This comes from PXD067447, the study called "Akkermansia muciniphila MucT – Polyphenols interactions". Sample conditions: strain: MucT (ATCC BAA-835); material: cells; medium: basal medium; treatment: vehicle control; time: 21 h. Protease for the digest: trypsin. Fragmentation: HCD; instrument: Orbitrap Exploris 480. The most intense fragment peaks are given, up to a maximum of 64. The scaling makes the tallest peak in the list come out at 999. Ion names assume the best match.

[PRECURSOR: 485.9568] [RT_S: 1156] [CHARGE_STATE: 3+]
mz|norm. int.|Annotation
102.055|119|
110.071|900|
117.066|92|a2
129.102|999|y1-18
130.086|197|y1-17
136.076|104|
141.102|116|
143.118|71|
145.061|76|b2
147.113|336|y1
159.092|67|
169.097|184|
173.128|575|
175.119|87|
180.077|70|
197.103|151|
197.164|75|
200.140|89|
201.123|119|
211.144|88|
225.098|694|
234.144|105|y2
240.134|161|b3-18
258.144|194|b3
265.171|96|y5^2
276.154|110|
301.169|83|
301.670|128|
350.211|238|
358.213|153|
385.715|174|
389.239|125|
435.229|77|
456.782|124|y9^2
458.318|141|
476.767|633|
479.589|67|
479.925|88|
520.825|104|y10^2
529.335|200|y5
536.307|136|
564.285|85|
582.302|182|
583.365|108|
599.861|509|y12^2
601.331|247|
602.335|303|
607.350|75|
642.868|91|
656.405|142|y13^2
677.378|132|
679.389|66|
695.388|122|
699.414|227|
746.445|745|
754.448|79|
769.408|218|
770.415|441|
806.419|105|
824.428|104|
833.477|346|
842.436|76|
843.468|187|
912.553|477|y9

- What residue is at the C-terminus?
  K (lysine).

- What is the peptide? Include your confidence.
  GSLSAKPGKTPVVSK [high, 99%]

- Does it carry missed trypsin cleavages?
  Yes, 1: after K9.

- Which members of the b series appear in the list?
  b2 and b3.

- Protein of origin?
  Beta-hexosaminidase Amuc_2136 (Amuc_2136, B2UPR7), residues 443 to 457.

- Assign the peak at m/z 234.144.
  At m/z 234.144: y2, corresponding to the last 2 residues (SK), charge 1+.